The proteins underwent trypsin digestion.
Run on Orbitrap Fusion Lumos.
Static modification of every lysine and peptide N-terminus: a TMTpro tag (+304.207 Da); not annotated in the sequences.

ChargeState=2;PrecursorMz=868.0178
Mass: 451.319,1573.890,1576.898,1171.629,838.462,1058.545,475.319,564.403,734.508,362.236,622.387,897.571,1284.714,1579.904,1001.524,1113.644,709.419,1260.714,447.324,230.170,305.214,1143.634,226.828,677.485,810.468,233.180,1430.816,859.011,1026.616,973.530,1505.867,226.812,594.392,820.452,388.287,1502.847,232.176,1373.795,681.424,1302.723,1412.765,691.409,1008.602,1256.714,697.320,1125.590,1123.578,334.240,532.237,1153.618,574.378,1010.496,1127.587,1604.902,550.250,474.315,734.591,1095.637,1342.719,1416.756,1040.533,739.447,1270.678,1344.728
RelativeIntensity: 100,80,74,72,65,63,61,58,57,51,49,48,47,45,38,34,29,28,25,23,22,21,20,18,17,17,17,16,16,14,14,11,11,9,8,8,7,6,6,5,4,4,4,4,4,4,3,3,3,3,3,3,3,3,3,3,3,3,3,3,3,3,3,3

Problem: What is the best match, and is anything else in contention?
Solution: GIFSEYGLLK - confident

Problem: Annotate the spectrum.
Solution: 305.21 [whole tag], 334.24 [a1], 362.24 [b1], 447.32 [a2], 451.32 [y1], 475.32 [b2], 564.40 [y2], 594.39 [a3], 622.39 [b3], 677.49 [y3], 681.42 [a4], 691.41 [b4-18], 709.42 [b4], 734.51 [y4], 810.47 [a5], 820.45 [b5-18], 838.46 [b5], 859.01 [precursor-18^2], 897.57 [y5], 973.53 [a6], 1001.52 [b6], 1008.60 [y6-18], 1026.62 [y6], 1040.53 [b7-18], 1058.55 [b7], 1095.64 [y7-18], 1113.64 [y7], 1143.63 [a8], 1153.62 [b8-18], 1171.63 [b8], 1256.71 [a9], 1260.71 [y8], 1284.71 [b9], 1373.80 [y9]

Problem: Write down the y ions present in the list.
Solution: y1, y2, y3, y4, y5, y6, y7, y8 and y9.